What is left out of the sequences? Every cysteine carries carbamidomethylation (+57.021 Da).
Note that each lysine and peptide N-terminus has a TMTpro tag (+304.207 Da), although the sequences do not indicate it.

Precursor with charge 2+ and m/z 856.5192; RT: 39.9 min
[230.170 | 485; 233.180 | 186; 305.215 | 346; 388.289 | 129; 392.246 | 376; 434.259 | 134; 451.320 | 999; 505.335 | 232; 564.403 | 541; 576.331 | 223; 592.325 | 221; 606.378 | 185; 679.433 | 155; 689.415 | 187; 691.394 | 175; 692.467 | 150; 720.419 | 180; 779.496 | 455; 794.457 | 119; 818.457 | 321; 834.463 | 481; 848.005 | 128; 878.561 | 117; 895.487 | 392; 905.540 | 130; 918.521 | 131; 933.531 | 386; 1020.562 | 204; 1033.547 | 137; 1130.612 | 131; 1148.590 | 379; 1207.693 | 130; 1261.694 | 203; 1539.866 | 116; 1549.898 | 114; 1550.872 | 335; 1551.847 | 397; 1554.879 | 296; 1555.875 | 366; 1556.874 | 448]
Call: SITNNVSQIK 0.90
Modified residues: only the fixed ones
Formula: C62[13C]14H132N16[15N]4O23
Monoisotopic mass: 1711.0125 Da
Mass error: +6.6 ppm
Bonds covered: 9 of 9
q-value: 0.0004
Organism: Homo sapiens
Assignments: 305.215 is cleaved tag, 392.246 is b1, 451.320 is y1, 505.335 is b2, 564.403 is y2, 606.378 is b3, 692.467 is y3, 720.419 is b4, 779.496 is y4, 834.463 is b5, 848.005 is precursor-17(2+), 878.561 is y5, 905.540 is a6, 933.531 is b6, 1020.562 is b7, 1130.612 is b8-18, 1207.693 is y8, 1261.694 is b9

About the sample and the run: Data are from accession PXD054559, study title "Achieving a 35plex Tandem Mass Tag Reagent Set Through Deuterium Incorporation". The sample under study is from Homo sapiens. The sample: material: cells. The proteins were cleaved with trypsin. Note that fragmentation was by HCD.